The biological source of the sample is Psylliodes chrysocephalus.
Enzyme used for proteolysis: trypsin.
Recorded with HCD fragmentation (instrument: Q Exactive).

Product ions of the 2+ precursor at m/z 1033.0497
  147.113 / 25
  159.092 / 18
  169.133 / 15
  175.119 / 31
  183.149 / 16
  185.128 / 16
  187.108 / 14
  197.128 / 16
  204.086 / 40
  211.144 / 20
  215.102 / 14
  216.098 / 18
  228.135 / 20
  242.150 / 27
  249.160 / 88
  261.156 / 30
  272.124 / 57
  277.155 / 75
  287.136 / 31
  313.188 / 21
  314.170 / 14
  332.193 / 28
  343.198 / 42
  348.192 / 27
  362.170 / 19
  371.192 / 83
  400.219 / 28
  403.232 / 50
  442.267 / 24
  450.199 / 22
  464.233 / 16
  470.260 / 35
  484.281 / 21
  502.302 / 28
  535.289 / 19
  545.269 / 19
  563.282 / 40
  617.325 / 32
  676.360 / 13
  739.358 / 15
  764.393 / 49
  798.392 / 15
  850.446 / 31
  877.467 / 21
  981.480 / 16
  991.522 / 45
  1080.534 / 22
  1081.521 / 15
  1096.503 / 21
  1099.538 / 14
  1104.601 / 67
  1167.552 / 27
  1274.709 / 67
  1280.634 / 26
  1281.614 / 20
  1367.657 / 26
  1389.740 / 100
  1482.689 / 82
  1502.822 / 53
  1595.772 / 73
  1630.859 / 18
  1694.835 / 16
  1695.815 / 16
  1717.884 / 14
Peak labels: [(147.113, "y1"), (185.128, "int(IA)"), (187.108, "int(DV-28)"), (215.102, "int(DV)"), (216.098, "int(ASG)"), (228.135, "int(IN)"), (242.150, "int(GAI)"), (249.160, "a2"), (261.156, "y2"), (277.155, "b2"), (287.136, "int(ASGA)"), (332.193, "y3"), (348.192, "b3"), (362.170, "int(FDV)"), (403.232, "y4"), (502.302, "y5"), (535.289, "a6"), (545.269, "b6-18"), (563.282, "b6"), (617.325, "y6"), (676.360, "b7"), (764.393, "y7"), (850.446, "y17-18^2"), (991.522, "y9"), (1104.601, "y10"), (1274.709, "y12"), (1389.740, "y13"), (1502.822, "y14")]
Hits:
1. YIASGAIDGIINIFDVAANK [99%]
Theoretical neutral mass: 2064.0892 Da; Mass error: -2.1 ppm; Cleavages seen: 14 of 19; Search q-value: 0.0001